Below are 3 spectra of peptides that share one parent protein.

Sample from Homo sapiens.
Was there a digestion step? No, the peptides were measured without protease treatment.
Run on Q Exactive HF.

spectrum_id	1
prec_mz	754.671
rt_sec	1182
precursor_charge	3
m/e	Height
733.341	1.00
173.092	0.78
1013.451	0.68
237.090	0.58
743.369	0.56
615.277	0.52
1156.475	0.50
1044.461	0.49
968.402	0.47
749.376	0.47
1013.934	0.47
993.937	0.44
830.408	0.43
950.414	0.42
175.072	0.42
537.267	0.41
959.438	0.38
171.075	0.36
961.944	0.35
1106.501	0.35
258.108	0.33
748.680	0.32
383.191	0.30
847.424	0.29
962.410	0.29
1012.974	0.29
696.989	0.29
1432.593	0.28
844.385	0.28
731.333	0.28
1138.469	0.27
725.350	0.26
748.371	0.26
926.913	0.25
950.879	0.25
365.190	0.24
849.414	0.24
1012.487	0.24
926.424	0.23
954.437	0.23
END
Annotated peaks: 237.090 [y2], 365.190 [y3], 615.277 [y5], 743.369 [y6], 830.408 [y7], 959.438 [y8], 1106.501 [y9], 950.414 [y16 2+], 993.937 [y17 2+], 1044.461 [y18 2+], 175.072 [b2], 968.402 [b9], 1156.475 [b11], 1432.593 [b13], 1013.451 [b18 2+], 173.092 [y2-CH4SO], 725.350 [y6-H2O], 961.944 [y17-CH4SO 2+], 258.108 [b3-H2O], 1138.469 [b11-H2O], 733.341 [precursor-CH4SO 3+], 748.680 [precursor-H2O 3+]
Suggested sequence: SSTSYNRGDSTFESKSYKM[Oxidation]A
Certainty: confident, 99%

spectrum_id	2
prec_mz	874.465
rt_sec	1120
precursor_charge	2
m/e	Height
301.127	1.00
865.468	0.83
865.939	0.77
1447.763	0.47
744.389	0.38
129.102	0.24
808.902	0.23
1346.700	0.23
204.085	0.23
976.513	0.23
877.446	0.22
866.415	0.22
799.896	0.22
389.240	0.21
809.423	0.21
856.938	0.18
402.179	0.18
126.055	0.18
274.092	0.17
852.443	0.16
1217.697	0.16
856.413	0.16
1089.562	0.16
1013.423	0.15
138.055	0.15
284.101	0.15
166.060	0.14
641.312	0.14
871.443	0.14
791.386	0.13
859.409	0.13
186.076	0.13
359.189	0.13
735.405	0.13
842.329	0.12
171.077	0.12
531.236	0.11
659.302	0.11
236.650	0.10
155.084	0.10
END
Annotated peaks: 389.240 [y3], 877.446 [y8], 976.513 [y9], 1089.562 [y10], 1217.697 [y11], 1346.700 [y12], 1447.763 [y13], 301.127 [b2], 402.179 [b3], 531.236 [b4], 659.302 [b5], 871.443 [b7], 744.389 [b13 2+], 808.902 [b14 2+], 859.409 [y8-H2O], 641.312 [b5-H2O], 735.405 [b13-H2O 2+], 799.896 [b14-H2O 2+], 865.468 [precursor-H2O 2+], 865.939 [precursor-NH3 2+], 359.189 [internal-TEK]
Suggested sequence: YHTEKLVTSKGDKEL
Certainty: confident, 99%

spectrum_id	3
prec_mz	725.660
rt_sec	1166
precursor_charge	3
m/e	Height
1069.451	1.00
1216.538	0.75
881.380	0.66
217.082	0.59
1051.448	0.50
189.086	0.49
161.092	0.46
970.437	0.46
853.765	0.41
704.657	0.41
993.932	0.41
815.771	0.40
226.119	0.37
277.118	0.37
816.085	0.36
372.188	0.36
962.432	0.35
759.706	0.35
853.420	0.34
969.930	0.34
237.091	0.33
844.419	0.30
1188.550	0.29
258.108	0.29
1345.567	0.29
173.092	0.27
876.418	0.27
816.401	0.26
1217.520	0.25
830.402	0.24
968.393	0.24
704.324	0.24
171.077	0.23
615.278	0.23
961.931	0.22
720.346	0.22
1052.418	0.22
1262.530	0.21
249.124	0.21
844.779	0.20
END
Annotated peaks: 237.091 [y2], 615.278 [y5], 372.188 [y6 2+], 830.402 [y7], 993.932 [y17 2+], 189.086 [b2], 881.380 [b8], 968.393 [b9], 1069.451 [b10], 1216.538 [b11], 1345.567 [b12], 969.930 [b17 2+], 173.092 [y2-CH4SO], 961.931 [y17-CH4SO 2+], 171.077 [b2-H2O], 258.108 [b3-H2O], 1051.448 [b10-H2O], 1052.418 [b10-NH3], 161.092 [a2], 704.324 [precursor-CH4SO 3+], 217.082 [internal-ES], 249.124 [internal-TF], 277.118 [internal-FE], 704.657 [precursor-CH4SO 3+ 13C], 962.432 [y17-CH4SO 2+ 13C], 970.437 [b17 2+ 13C]
Suggested sequence: STSYNRGDSTFESKSYKM[Oxidation]A
Certainty: confident, 99%

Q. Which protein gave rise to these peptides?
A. Fibrinogen alpha chain (FGA, P02671).

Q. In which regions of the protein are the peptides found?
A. YHTEKLVTSKGDKEL (428-442), SSTSYNRGDSTFESKSYKMA (585-604), STSYNRGDSTFESKSYKMA (586-604).

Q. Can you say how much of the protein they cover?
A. 35 of 866 amino acid residues (4%).